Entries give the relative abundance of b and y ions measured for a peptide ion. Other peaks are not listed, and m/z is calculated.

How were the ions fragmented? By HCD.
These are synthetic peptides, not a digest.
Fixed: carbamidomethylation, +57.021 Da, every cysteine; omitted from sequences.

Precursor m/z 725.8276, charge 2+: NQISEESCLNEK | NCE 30
	147.113 [6%] = y1
	243.109 [93%] = b2
	356.193 [29%] = b3
	390.198 [18%] = y3
	443.225 [2%] = b4
	503.282 [9%] = y4
	663.313 [8%] = y5
	750.345 [24%] = y6
	879.388 [21%] = y7
	1008.430 [20%] = y8
	1095.462 [100%] = y9
	1208.546 [54%] = y10

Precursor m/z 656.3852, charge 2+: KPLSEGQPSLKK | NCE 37
	147.113 [31%] = y1
	226.155 [37%] = b2
	275.208 [44%] = y2
	339.239 [13%] = b3
	388.292 [12%] = y3
	426.271 [44%] = b4
	572.377 [85%] = y5
	592.338 [38%] = y11(2+)
	740.394 [42%] = b7
	757.457 [37%] = y7
	886.499 [13%] = y8
	924.479 [13%] = b9
	973.531 [100%] = y9
	1037.563 [31%] = b10
	1086.615 [46%] = y10
	1165.658 [12%] = b11
	1183.668 [83%] = y11

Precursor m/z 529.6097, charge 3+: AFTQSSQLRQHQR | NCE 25
	219.113 [15%] = b2
	320.160 [4%] = b3
	483.273 [2%] = y7(2+)
	526.789 [7%] = y8(2+)
	570.305 [30%] = y9(2+)
	634.334 [30%] = y10(2+)
	684.858 [100%] = y11(2+)
	758.392 [3%] = y12(2+)

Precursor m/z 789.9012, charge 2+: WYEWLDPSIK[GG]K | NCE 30
	147.113 [5%] = y1
	343.713 [1%] = y5(2+)
	350.150 [25%] = b2
	389.251 [24%] = y2
	479.193 [34%] = b3
	502.335 [6%] = y3
	589.367 [5%] = y4
	665.272 [5%] = b4
	686.420 [100%] = y5
	778.356 [4%] = b5
	801.446 [35%] = y6
	893.383 [4%] = b6
	914.531 [29%] = y7
	1100.610 [32%] = y8
	1190.552 [1%] = b9
	1229.652 [32%] = y9
	1392.716 [6%] = y10

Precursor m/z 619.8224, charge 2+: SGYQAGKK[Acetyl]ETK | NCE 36
	145.061 [4%] = b2
	147.113 [23%] = y1
	248.160 [29%] = y2
	308.124 [25%] = b3
	377.203 [7%] = y3
	436.183 [11%] = b4
	466.264 [8%] = y8(2+)
	507.220 [4%] = b5
	547.309 [33%] = y4
	547.796 [8%] = y9(2+)
	576.306 [7%] = y10(2+)
	675.404 [13%] = y5
	732.425 [69%] = y6
	803.462 [100%] = y7
	862.442 [5%] = b8
	931.521 [18%] = y8
	991.484 [11%] = b9
	1094.584 [3%] = y9

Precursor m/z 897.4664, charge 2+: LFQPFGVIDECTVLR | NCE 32
	175.119 [6%] = y1
	261.160 [20%] = b2
	288.203 [4%] = y2
	387.271 [1%] = y3
	389.218 [9%] = b3
	488.319 [2%] = y4
	648.350 [7%] = y5
	654.834 [1%] = y11(2+)
	703.361 [15%] = y12(2+)
	777.392 [22%] = y6
	789.429 [1%] = b7
	892.419 [29%] = y7
	1005.503 [45%] = y8
	1104.572 [9%] = y9
	1161.593 [34%] = y10
	1308.662 [16%] = y11
	1405.714 [100%] = y12
	1533.773 [2%] = y13

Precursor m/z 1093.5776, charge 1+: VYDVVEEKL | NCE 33
	260.197 [14%] = y2
	263.139 [13%] = b2
	378.166 [100%] = b3
	389.239 [7%] = y3
	477.234 [35%] = b4
	518.282 [8%] = y4
	576.303 [7%] = b5
	617.350 [8%] = y5
	705.345 [3%] = b6
	716.419 [3%] = y6
	831.446 [2%] = y7

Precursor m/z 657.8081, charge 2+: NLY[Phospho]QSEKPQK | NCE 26
	147.113 [15%] = y1
	228.134 [61%] = b2
	275.171 [3%] = y2
	372.224 [85%] = y3
	471.164 [43%] = b3
	500.319 [43%] = y4
	544.245 [97%] = y8(2+)
	584.755 [3%] = b9(2+)
	599.223 [28%] = b4
	600.787 [55%] = y9(2+)
	629.362 [13%] = y5
	686.255 [8%] = b5
	716.394 [49%] = y6
	815.297 [20%] = b6
	844.452 [60%] = y7
	943.392 [15%] = b7
	1040.445 [3%] = b8
	1087.482 [100%] = y8
	1168.503 [12%] = b9

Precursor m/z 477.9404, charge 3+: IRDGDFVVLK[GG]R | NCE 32
	175.119 [14%] = y1
	265.674 [3%] = y3(2+)
	270.192 [3%] = b2
	279.138 [2%] = b5(2+)
	315.208 [4%] = y4(2+)
	352.672 [2%] = b6(2+)
	385.219 [5%] = b3
	417.257 [31%] = y2
	530.341 [81%] = y3
	557.268 [62%] = b5
	629.409 [100%] = y4
	704.336 [83%] = b6
	728.478 [7%] = y5
	803.405 [40%] = b7
	902.473 [8%] = b8

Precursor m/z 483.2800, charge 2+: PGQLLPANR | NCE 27
	155.081 [7%] = b2
	175.119 [3%] = y1
	229.130 [3%] = y4(2+)
	283.140 [45%] = b3
	360.199 [2%] = y3
	396.224 [29%] = b4
	406.243 [2%] = y7(2+)
	457.252 [100%] = y4
	509.308 [18%] = b5
	570.336 [42%] = y5
	683.420 [35%] = y6
	811.478 [10%] = y7
	868.500 [30%] = y8

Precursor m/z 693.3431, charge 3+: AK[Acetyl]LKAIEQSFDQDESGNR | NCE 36
	175.119 [21%] = y1
	242.150 [9%] = b2
	289.162 [3%] = y2
	346.183 [26%] = y3
	355.234 [43%] = b3
	398.750 [3%] = b7(2+)
	433.215 [71%] = y4
	483.329 [33%] = b4
	506.295 [2%] = b9(2+)
	554.366 [45%] = b5
	562.258 [82%] = y5
	667.450 [50%] = b6
	677.285 [87%] = y6
	796.493 [27%] = b7
	805.344 [65%] = y7
	920.370 [100%] = y8
	924.551 [10%] = b8
	1011.583 [11%] = b9
	1067.439 [39%] = y9
	1154.471 [37%] = y10
	1273.679 [2%] = b11
	1282.529 [2%] = y11

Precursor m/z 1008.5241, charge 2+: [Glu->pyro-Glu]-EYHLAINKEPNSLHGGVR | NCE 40
	175.119 [5%] = y1
	331.209 [2%] = y3
	388.230 [6%] = y4
	412.162 [100%] = b3
	525.246 [33%] = b4
	596.283 [24%] = b5
	638.373 [2%] = y6
	709.367 [2%] = b6
	725.405 [3%] = y7
	823.410 [2%] = b7
	839.448 [1%] = y8
	936.501 [28%] = y9
	1065.544 [7%] = y10
	1193.639 [5%] = y11
	1291.643 [2%] = b11
	1307.682 [10%] = y12
	1420.766 [6%] = y13
	1491.803 [7%] = y14
	1604.887 [1%] = y15

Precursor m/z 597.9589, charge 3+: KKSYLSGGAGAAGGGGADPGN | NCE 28
	129.102 [3%] = b2(2+)
	133.061 [31%] = y1
	190.082 [6%] = y2
	257.197 [1%] = b2
	287.135 [60%] = y3
	402.162 [4%] = y4
	507.293 [1%] = b4
	510.777 [3%] = b11(2+)
	546.296 [4%] = b12(2+)
	574.807 [2%] = b13(2+)
	603.317 [3%] = b14(2+)
	620.377 [3%] = b5
	631.828 [5%] = b15(2+)
	660.339 [9%] = b16(2+)
	695.857 [10%] = b17(2+)
	707.409 [1%] = b6
	753.371 [100%] = b18(2+)
	801.897 [2%] = b19(2+)
	830.408 [21%] = b20(2+)
	892.489 [2%] = b9
	949.510 [1%] = b10
	1020.547 [4%] = b11
	1091.584 [5%] = b12
	1148.606 [2%] = b13